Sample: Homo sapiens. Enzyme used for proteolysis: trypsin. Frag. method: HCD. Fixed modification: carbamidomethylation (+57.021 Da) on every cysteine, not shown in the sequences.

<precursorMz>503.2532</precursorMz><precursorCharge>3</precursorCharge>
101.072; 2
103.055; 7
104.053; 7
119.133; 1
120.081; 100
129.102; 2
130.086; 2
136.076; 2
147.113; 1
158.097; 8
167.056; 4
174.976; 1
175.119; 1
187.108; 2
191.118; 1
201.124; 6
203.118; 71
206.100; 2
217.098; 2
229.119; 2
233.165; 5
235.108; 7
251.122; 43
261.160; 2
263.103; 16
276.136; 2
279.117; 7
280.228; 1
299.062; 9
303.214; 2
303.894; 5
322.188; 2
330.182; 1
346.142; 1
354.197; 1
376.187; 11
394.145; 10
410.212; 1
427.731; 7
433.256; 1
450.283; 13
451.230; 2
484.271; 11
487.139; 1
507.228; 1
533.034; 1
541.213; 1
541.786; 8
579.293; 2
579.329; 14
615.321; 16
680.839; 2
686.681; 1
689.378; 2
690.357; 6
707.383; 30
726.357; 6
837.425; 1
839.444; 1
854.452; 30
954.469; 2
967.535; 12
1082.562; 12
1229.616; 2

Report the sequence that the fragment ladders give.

The neutral mass is 1506.738 Da for the 3+ precursor at m/z 503.2532.

y ladder (C-terminus first), start = water + proton (19.018):
y1 147.113: +128.095 = K
y2 303.214: +156.101 = R
y3 450.283: +147.069 = F
y4 579.329: +129.046 = perhaps E
y5 707.383: +128.054 = Q
y6 854.452: +147.069 = F
y7 967.535: +113.083 = L/I
y8 1082.562: +115.027 = D
The whole peptide (MH+) lies 425.18 above the last y ion, matching residues not identified by this step

b series, read from the N-terminus, starting from a proton (1.007):
b2 279.117: +278.110 = a mass that would fit D + Y, or F + M
b4 541.213: +262.096 = a mass that would fit D + F, or M + M

b 279.117 plus y 1082.562 differs from the neutral mass plus two protons by 147.07 = F

So far the sequence reads <278.110>FDLFQ<129.046>FRK, with masses in place of the unread parts. L stands for leucine or isoleucine, which have the same mass.

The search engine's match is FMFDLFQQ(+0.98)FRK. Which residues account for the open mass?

278.110 = FM (calculated 278.109)
129.046 = Q(+0.98) (calculated 129.043)
The whole peptide comes to 1506.733 Da, against 1506.738 measured.

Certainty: confident
Annotation:
101.072: immonium Q
104.053: immonium M
120.081: immonium F
129.102: y1-H2O
130.086: y1-NH3
147.113: y1
201.124: int(DL-CO)
229.119: int(DL)
233.165: int(LF-CO)
235.108: int(FD-CO)
251.122: a2
261.160: int(LF)
263.103: int(FD)
276.136: int(FQ)
279.117: b2
303.214: y2
354.197: y5++
376.187: int(FDL)
394.145: int(MFD)
427.731: y6++
433.256: y3-NH3
450.283: y3
484.271: y7++
507.228: int(MFDL)
541.213: b4
541.786: y8++
579.329: y4
615.321: y9++
680.839: y10++
690.357: y5-NH3
707.383: y5
837.425: y6-NH3
854.452: y6
967.535: y7
1082.562: y8